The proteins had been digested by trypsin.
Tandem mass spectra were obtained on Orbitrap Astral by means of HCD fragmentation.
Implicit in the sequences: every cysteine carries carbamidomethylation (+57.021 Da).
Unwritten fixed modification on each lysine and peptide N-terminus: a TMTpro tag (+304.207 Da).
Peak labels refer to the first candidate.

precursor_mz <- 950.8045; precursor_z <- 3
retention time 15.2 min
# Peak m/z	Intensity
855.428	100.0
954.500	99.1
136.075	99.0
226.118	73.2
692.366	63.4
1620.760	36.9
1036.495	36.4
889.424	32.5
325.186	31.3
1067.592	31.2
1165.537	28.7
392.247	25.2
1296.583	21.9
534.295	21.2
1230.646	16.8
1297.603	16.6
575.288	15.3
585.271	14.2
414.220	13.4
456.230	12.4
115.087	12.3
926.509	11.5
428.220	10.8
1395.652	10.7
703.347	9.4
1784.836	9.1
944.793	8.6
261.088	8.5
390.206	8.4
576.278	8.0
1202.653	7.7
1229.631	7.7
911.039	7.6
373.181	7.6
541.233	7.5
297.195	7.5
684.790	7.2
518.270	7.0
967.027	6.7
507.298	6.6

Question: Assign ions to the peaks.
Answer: 390.206 (y3 +TNR), 518.270 (y4 +Q), 575.288 (y5 +G), 703.347 (y6 +Q), 889.424 (y7 +W), 1036.495 (y8 +F), 1165.537 (y9 +E), 1296.583 (y10 +M), 1395.652 (y11 +V), 1620.760 (y13 +PQ), 392.247 (b1 +S), 692.366 (b4 +WGG), 855.428 (b5 +Y), 954.500 (b6 +V), 1067.592 (b7 +L), 1230.646 (b8 +Y), 373.181 (y3-NH3), 926.509 (a6), 1202.653 (a8), 944.793 (precursor-H2O³⁺), 226.118 (PQ internal), 261.088 (ME internal), 325.186 (PQV internal), 456.230 (PQVM internal), 585.271 (PQVME internal), 136.075 (imm(Y))

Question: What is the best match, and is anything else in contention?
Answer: {"SWGGYVLYPQVMEFWQGQTNR": "99%"}